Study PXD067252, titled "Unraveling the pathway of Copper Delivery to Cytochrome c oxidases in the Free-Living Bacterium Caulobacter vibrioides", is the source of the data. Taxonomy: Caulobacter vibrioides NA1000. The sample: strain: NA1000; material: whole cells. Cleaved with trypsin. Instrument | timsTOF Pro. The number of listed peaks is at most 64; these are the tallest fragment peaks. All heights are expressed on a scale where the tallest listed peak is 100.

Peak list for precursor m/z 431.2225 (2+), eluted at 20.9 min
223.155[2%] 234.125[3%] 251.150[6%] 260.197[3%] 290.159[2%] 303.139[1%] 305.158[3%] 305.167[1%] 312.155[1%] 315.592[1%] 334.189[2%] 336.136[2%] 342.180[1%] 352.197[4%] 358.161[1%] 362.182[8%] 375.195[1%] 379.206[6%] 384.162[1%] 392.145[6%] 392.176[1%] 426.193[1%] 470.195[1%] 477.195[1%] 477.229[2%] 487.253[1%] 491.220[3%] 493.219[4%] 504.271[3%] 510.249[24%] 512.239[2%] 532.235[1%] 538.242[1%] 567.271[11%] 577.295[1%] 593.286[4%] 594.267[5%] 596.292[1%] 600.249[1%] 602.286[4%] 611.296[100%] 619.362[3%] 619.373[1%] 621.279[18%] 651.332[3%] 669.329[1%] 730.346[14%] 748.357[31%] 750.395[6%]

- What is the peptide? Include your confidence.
  IHTMGFR - confident

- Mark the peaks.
  y(5) at 611.296; y(6) at 748.357; y(4) at 510.249; y(6)-H2O at 730.346; y(3)-NH3 at 362.182; b(2) at 251.150; y(3) at 379.206; y(5)-NH3 at 594.267; y(5)-H2O at 593.286; b(3) at 352.197; y(4)-NH3 at 493.219; y(2)-NH3 at 305.158; internal-MGF at 336.136; b(3)-H2O at 334.189; a(2) at 223.155

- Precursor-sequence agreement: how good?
  Taking 431.2236 as the calculated m/z, the error equals -2.6 ppm.

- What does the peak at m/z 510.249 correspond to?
  m/z: 510.249 | Ion: y(4) | Description: the last 4 residues (MGFR), charge 1+